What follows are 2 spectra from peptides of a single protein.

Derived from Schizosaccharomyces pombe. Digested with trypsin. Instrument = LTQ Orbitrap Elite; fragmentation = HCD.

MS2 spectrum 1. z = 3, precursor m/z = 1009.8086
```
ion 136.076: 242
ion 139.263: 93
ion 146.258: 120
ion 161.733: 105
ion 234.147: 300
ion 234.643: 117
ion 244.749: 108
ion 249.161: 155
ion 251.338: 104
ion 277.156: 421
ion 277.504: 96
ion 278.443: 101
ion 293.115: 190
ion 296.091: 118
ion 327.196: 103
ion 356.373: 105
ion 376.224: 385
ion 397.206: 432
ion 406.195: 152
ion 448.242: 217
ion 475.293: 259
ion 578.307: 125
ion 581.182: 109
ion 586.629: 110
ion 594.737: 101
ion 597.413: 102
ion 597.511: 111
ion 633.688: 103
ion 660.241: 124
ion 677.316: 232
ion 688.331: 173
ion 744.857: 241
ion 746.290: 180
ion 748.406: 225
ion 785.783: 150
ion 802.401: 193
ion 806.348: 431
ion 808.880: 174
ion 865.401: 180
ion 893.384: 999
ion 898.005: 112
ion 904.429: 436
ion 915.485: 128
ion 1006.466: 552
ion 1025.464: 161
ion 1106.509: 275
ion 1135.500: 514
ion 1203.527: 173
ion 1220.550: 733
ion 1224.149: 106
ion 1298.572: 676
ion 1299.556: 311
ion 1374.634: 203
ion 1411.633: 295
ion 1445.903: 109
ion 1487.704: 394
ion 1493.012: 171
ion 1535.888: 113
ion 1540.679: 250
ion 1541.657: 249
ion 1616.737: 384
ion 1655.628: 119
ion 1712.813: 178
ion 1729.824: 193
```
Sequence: IYVVCGLDNENPGIEIYEISENDDVSK (confident)
Fragment annotation:
```
ion 136.076: 242 = Y immonium
ion 139.263: 93 = unassigned
ion 146.258: 120 = unassigned
ion 161.733: 105 = unassigned
ion 234.147: 300 = y2
ion 234.643: 117 = unassigned
ion 244.749: 108 = unassigned
ion 249.161: 155 = a2
ion 251.338: 104 = unassigned
ion 277.156: 421 = b2
ion 277.504: 96 = unassigned
ion 278.443: 101 = unassigned
ion 293.115: 190 = int YE
ion 296.091: 118 = unassigned
ion 327.196: 103 = unassigned
ion 356.373: 105 = unassigned
ion 376.224: 385 = b3
ion 397.206: 432 = int PGIE
ion 406.195: 152 = int EIY
ion 448.242: 217 = y4
ion 475.293: 259 = b4
ion 578.307: 125 = b5
ion 581.182: 109 = unassigned
ion 586.629: 110 = unassigned
ion 594.737: 101 = unassigned
ion 597.413: 102 = unassigned
ion 597.511: 111 = unassigned
ion 633.688: 103 = unassigned
ion 660.241: 124 = unassigned
ion 677.316: 232 = y6
ion 688.331: 173 = unassigned
ion 744.857: 241 = unassigned
ion 746.290: 180 = unassigned
ion 748.406: 225 = b7
ion 785.783: 150 = unassigned
ion 802.401: 193 = unassigned
ion 806.348: 431 = y7
ion 808.880: 174 = unassigned
ion 865.401: 180 = unassigned
ion 893.384: 999 = y8
ion 898.005: 112 = unassigned
ion 904.429: 436 = y16²⁺
ion 915.485: 128 = unassigned
ion 1006.466: 552 = y9
ion 1025.464: 161 = unassigned
ion 1106.509: 275 = b10
ion 1135.500: 514 = y10
ion 1203.527: 173 = b11-NH3
ion 1220.550: 733 = b11
ion 1224.149: 106 = unassigned
ion 1298.572: 676 = y11
ion 1299.556: 311 = unassigned
ion 1374.634: 203 = b13
ion 1411.633: 295 = y12
ion 1445.903: 109 = unassigned
ion 1487.704: 394 = b14
ion 1493.012: 171 = unassigned
ion 1535.888: 113 = unassigned
ion 1540.679: 250 = y13
ion 1541.657: 249 = unassigned
ion 1616.737: 384 = b15
ion 1655.628: 119 = unassigned
ion 1712.813: 178 = b16-NH3
ion 1729.824: 193 = b16
```

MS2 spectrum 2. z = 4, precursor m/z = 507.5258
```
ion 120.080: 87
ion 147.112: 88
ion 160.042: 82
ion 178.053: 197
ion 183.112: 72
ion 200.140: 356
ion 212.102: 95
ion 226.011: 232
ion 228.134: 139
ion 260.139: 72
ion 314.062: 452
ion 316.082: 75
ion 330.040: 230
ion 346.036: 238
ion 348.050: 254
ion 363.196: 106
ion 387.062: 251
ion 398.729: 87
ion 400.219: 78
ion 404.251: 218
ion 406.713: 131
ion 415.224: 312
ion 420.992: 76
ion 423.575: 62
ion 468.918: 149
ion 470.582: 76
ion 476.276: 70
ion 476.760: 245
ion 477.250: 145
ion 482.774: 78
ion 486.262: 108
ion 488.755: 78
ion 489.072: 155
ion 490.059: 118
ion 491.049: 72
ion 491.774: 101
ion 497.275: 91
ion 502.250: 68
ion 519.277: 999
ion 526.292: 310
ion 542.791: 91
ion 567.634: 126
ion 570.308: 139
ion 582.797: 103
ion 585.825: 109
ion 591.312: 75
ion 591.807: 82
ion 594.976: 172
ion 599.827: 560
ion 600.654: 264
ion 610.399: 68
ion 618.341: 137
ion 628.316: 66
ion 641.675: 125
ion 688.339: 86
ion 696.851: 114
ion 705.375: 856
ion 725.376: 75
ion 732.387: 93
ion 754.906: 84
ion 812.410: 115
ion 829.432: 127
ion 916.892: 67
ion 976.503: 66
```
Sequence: NLVTHLHHVFPNVN(+0.98)GSIK (fairly confident)
Fragment annotation:
```
ion 120.080: 87 = F immonium
ion 147.112: 88 = y1
ion 160.042: 82 = unassigned
ion 178.053: 197 = unassigned
ion 183.112: 72 = unassigned
ion 200.140: 356 = a2
ion 212.102: 95 = int PN
ion 226.011: 232 = unassigned
ion 228.134: 139 = b2
ion 260.139: 72 = y5²⁺
ion 314.062: 452 = unassigned
ion 316.082: 75 = unassigned
ion 330.040: 230 = unassigned
ion 346.036: 238 = unassigned
ion 348.050: 254 = unassigned
ion 363.196: 106 = unassigned
ion 387.062: 251 = unassigned
ion 398.729: 87 = unassigned
ion 400.219: 78 = b10³⁺
ion 404.251: 218 = y4
ion 406.713: 131 = y8-NH3²⁺
ion 415.224: 312 = y8²⁺
ion 420.992: 76 = unassigned
ion 423.575: 62 = unassigned
ion 468.918: 149 = unassigned
ion 470.582: 76 = b12³⁺
ion 476.276: 70 = unassigned
ion 476.760: 245 = b8²⁺
ion 477.250: 145 = unassigned
ion 482.774: 78 = unassigned
ion 486.262: 108 = unassigned
ion 488.755: 78 = y9²⁺
ion 489.072: 155 = unassigned
ion 490.059: 118 = unassigned
ion 491.049: 72 = unassigned
ion 491.774: 101 = unassigned
ion 497.275: 91 = unassigned
ion 502.250: 68 = y5-NH3
ion 519.277: 999 = y5
ion 526.292: 310 = b9²⁺
ion 542.791: 91 = unassigned
ion 567.634: 126 = y15³⁺
ion 570.308: 139 = unassigned
ion 582.797: 103 = unassigned
ion 585.825: 109 = unassigned
ion 591.312: 75 = b10-NH3²⁺
ion 591.807: 82 = unassigned
ion 594.976: 172 = unassigned
ion 599.827: 560 = b10²⁺
ion 600.654: 264 = y16³⁺
ion 610.399: 68 = unassigned
ion 618.341: 137 = y6
ion 628.316: 66 = unassigned
ion 641.675: 125 = unassigned
ion 688.339: 86 = unassigned
ion 696.851: 114 = b12-NH3²⁺
ion 705.375: 856 = b12²⁺
ion 725.376: 75 = unassigned
ion 732.387: 93 = y7
ion 754.906: 84 = b13²⁺
ion 812.410: 115 = b14²⁺
ion 829.432: 127 = y8
ion 916.892: 67 = unassigned
ion 976.503: 66 = y9
```

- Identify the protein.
  Elongator complex protein 1 (elp1, O59704).

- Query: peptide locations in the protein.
  NLVTHLHHVFPNVNGSIK (3-20), IYVVCGLDNENPGIEIYEISENDDVSK (31-57).

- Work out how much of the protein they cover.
  They cover 4% of the protein, 45 of its 1253 residues.